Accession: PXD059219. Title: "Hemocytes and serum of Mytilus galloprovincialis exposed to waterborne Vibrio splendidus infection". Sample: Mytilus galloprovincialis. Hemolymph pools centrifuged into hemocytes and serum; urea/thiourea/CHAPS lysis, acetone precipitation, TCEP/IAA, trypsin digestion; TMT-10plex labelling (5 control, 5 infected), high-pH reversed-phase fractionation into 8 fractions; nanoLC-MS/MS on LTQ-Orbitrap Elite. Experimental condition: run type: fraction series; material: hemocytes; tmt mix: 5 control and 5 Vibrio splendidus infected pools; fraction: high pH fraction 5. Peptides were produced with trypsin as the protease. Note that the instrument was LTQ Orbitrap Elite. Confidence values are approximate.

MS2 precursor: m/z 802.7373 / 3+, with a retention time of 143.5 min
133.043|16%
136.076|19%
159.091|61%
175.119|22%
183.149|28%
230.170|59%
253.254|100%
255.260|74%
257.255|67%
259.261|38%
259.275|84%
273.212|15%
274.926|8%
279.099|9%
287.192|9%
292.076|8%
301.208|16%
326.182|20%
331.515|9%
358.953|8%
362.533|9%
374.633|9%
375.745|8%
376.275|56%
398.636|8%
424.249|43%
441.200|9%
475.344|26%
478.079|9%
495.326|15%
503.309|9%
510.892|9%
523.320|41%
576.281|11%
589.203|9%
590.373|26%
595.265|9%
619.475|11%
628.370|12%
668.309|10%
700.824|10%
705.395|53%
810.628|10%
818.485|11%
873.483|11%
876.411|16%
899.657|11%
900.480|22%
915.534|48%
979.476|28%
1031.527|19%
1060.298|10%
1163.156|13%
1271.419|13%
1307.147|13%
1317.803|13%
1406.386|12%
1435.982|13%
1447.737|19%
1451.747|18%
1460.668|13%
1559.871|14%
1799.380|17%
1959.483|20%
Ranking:
  (tmt)-GHVYDVMC(cam)NWPIDDVK(tmt) (confidence 99%)
Modified residues: a TMT 6/10/11-plex tag on the N-terminus, carbamidomethylation on C8 and a TMT 6/10/11-plex tag on K16; Molecular formula: C102[13C]8H166N24[15N]2O30S2; Error: -0.5 ppm; Matched intensity: 37%; Bond coverage: 11 of 15; Organism: Mytilus galloprovincialis; Measured neutral mass: 2405.190 Da
Interpreted peaks:
133.043|16% <imm(C(cam))>
136.076|19% <imm(Y)>
159.091|61% <imm(W)>
175.119|22% <n/a>
183.149|28% <n/a>
230.170|59% <whole tag>
253.254|100% <n/a>
255.260|74% <n/a>
257.255|67% <n/a>
259.261|38% <n/a>
259.275|84% <n/a>
273.212|15% <n/a>
274.926|8% <n/a>
279.099|9% <n/a>
287.192|9% <b(1)>
292.076|8% <n/a>
301.208|16% <n/a>
326.182|20% <n/a>
331.515|9% <n/a>
358.953|8% <n/a>
362.533|9% <n/a>
374.633|9% <n/a>
375.745|8% <n/a>
376.275|56% <y(1)>
398.636|8% <n/a>
424.249|43% <b(2)>
441.200|9% <int PIDD>
475.344|26% <y(2)>
478.079|9% <n/a>
495.326|15% <a(3)>
503.309|9% <n/a>
510.892|9% <n/a>
523.320|41% <b(3)>
576.281|11% <n/a>
589.203|9% <n/a>
590.373|26% <y(3)>
595.265|9% <n/a>
619.475|11% <n/a>
628.370|12% <n/a>
668.309|10% <n/a>
700.824|10% <n/a>
705.395|53% <y(4)>
810.628|10% <n/a>
818.485|11% <y(5)>
873.483|11% <n/a>
876.411|16% <n/a>
899.657|11% <n/a>
900.480|22% <b(6)>
915.534|48% <y(6)>
979.476|28% <n/a>
1031.527|19% <b(7)>
1060.298|10% <n/a>
1163.156|13% <n/a>
1271.419|13% <n/a>
1307.147|13% <n/a>
1317.803|13% <n/a>
1406.386|12% <n/a>
1435.982|13% <n/a>
1447.737|19% <n/a>
1451.747|18% <n/a>
1460.668|13% <n/a>
1559.871|14% <n/a>
1799.380|17% <n/a>
1959.483|20% <n/a>